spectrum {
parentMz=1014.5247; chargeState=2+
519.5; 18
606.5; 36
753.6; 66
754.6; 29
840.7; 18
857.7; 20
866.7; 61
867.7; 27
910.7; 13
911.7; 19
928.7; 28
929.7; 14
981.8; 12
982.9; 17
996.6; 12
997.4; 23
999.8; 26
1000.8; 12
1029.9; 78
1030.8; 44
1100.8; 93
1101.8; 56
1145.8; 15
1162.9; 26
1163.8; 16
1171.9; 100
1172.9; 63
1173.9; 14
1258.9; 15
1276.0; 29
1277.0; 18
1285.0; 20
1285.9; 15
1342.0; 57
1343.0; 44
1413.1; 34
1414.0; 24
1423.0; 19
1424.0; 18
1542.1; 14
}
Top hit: IANSTEAGLAAYLFSGSISR (prob. 0.99)
PTMs: none
Formula: C89H142N24O30
Calculated mass: 2027.0324 Da
Intensity explained: 95%
Bond coverage: 11 of 19
Residues whose order the peaks leave open: I1-T5, G16-R20
Assigned peaks: {"y5": 519.5, "y6": 606.5, "y7": 753.6, "y8": 866.7, "y9": 1029.9, "y10": 1100.8, "y11": 1171.9, "y12": 1285.0, "y13": 1342.0, "y14": 1413.1, "y15": 1542.1, "b9": 857.7, "b10": 928.7, "b11": 999.8, "b12": 1162.9, "b13": 1276.0, "b14": 1423.0, "b9-NH3": 840.7, "b10-H2O": 910.7, "b10-NH3": 911.7, "b11-H2O": 981.8, "b12-NH3": 1145.8, "b13-NH3": 1258.9, "y7 isotope": 754.6, "y8 isotope": 867.7, "b10 isotope": 929.7, "b11 isotope": 1000.8, "y9 isotope": 1030.8, "y10 isotope": 1101.8, "b12 isotope": 1163.8, "y11 isotope": 1172.9, "b13 isotope": 1277.0, "y12 isotope": 1285.9, "y13 isotope": 1343.0, "y14 isotope": 1414.0, "b14 isotope": 1424.0}

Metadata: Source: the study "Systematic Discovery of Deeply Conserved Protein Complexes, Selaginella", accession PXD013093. Species of origin: Selaginella moellendorffii. Recorded for this sample: run type: fraction series; material: green tissue; extract: native protein extract, size exclusion chromatography; fraction: SEC fraction 20. The protein sample was treated with trypsin for digestion. The mass spectrometer was Orbitrap Fusion Lumos. The fragment scans are low resolution (about ±0.5 m/z).